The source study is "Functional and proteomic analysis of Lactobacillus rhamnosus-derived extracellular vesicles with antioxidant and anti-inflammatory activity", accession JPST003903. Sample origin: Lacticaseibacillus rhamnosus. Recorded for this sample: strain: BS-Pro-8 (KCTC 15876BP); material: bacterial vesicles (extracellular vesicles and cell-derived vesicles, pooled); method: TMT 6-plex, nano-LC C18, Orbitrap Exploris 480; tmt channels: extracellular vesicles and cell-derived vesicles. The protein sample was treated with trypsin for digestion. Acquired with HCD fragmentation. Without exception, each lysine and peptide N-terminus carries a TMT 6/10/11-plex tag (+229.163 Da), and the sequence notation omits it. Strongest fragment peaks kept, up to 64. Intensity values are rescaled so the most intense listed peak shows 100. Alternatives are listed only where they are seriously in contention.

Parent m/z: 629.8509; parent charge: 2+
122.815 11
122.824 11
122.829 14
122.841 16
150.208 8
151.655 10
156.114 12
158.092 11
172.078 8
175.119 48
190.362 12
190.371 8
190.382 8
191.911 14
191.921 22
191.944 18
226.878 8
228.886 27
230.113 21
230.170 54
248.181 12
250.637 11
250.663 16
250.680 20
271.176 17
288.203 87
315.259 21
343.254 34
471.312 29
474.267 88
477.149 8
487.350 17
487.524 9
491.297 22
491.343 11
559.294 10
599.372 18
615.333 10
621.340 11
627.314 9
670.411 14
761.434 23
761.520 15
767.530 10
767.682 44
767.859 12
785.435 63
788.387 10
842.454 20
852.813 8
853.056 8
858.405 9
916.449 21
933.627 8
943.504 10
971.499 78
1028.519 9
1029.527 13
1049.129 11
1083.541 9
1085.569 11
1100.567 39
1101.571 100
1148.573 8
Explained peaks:
m/z 175.119: y1 +R
m/z 288.203: y2 +I
m/z 474.267: y4 +GE
m/z 788.387: y7 +QAD
m/z 916.449: y8 +Q
m/z 343.254: b1 +L
m/z 471.312: b2 +Q
m/z 599.372: b3 +Q
m/z 670.411: b4 +A
m/z 785.435: b5 +D
m/z 842.454: b6 +G
m/z 971.499: b7 +E
m/z 158.092: y1-NH3
m/z 271.176: y2-NH3
m/z 315.259: a1
m/z 943.504: a7
m/z 621.340: prec-NH3 2+
m/z 230.170: whole tag
Peptide: LQQADGEIR
Est. probability: 50%
Could also be: IQQADGEIR [50%]
The I/L forms fit the peaks equally well.
Precursor neutral mass: 1257.687 Da